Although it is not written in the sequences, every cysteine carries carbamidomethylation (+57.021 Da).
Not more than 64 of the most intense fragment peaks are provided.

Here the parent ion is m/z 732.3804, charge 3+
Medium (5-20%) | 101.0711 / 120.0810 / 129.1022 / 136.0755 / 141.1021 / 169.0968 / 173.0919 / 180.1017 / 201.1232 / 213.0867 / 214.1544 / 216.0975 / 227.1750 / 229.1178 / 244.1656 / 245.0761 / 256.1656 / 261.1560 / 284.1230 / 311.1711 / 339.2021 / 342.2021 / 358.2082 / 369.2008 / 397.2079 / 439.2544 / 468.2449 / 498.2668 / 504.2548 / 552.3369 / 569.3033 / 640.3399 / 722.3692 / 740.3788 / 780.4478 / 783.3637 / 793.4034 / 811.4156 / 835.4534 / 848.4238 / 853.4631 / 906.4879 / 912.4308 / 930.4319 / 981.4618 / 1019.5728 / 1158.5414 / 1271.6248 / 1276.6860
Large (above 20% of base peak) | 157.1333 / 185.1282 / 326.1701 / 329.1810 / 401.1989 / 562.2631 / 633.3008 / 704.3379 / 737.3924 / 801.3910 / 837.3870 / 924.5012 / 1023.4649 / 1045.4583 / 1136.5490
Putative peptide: ALATEPDLLLLDEPAAGM(+15.99)NPK, probability 0.99
Modifications: oxidation on M18; Formula: C96H159N23O33S; Mass error: +0.1 ppm; Backbone bonds with an ion: 13 of 20; Protein: Abc transport system ATP-binding protein (NAMH_0209, B9L7M5); Protein positions: 163-183; Stretches of unproven order: A1-L2, T4-L8, G17-M18, P20-K21
Peak assignments: y1-H2O = 129.10; internal-PA-CO = 141.10; a2 = 157.13; internal-PA = 169.10; internal-AT = 173.09; b2 = 185.13; internal-DL-CO = 201.12; internal-PD = 213.09; internal-LL = 227.18; internal-DL = 229.12; y2 = 244.17; internal-DE = 245.08; b3 = 256.17; internal-PDL = 326.17; b4-H2O = 339.20; internal-DLL = 342.20; y3 = 358.21; y8-CH4SO++ = 369.20; y8++ = 401.20; internal-PDLL = 439.25; b5-H2O = 468.24; y5-CH4SO = 498.27; internal-PDLLL = 552.34; y5 = 562.26; y6-CH4SO = 569.30; y6 = 633.30; y7-CH4SO = 640.34; y7 = 704.34; y8-CH4SO = 737.39; b8-H2O = 793.40; y8 = 801.39; b8 = 811.42; b9-H2O = 906.49; b9 = 924.50; y9 = 930.43; y10-CH4SO = 981.46; b10-H2O = 1019.57; y10 = 1045.46; y11 = 1158.54; y12 = 1271.62

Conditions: The sample was obtained from Nautilia sp. PV-1. Sample conditions: strain: PV-1; material: cells; genome: NZ_CP026530. The digest was prepared with trypsin. The data come from Q Exactive HF.